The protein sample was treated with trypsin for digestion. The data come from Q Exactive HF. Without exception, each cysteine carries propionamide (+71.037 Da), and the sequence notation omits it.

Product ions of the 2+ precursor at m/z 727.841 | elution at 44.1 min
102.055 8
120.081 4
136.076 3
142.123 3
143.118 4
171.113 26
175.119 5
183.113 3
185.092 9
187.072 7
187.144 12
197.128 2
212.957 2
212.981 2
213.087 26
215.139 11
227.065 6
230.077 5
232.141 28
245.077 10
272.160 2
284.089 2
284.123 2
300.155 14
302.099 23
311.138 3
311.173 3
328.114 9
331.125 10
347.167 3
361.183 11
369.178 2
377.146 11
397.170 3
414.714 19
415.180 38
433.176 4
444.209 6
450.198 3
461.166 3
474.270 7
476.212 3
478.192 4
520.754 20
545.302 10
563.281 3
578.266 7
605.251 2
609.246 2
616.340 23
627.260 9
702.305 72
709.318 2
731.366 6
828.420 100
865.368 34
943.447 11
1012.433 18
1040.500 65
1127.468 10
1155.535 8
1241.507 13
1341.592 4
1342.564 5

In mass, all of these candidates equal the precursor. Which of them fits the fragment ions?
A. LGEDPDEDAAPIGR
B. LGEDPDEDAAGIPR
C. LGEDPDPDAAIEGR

Answer C: LGEDPDPDAAIEGR. Matching the b and y ions to the spectrum gives 14 for A, 13 for B and 19 for C.

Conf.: 0.99
Annotated peaks: Imm-E at 102.055, a2 at 143.118, b2 at 171.113, y1 at 175.119, int(DP-CO) at 185.092, int(GE) at 187.072, int(DP) at 213.087, int(ED-H2O) at 227.065, y2 at 232.141, int(ED) at 245.077, a3 at 272.160, int(GED-H2O) at 284.089, int(PDA) at 284.123, b3 at 300.155, int(GED) at 302.099, int(DPD) at 328.114, y3 at 361.183, b4-H2O at 397.170, y8^2+ at 414.714, b4 at 415.180, y4 at 474.270, y10^2+ at 520.754, y5 at 545.302, y11^2+ at 578.266, b6-H2O at 609.246, y6 at 616.340, b6 at 627.260, y7 at 731.366, y8 at 828.420, y9 at 943.447, y10 at 1040.500, y11 at 1155.535, y13 at 1341.592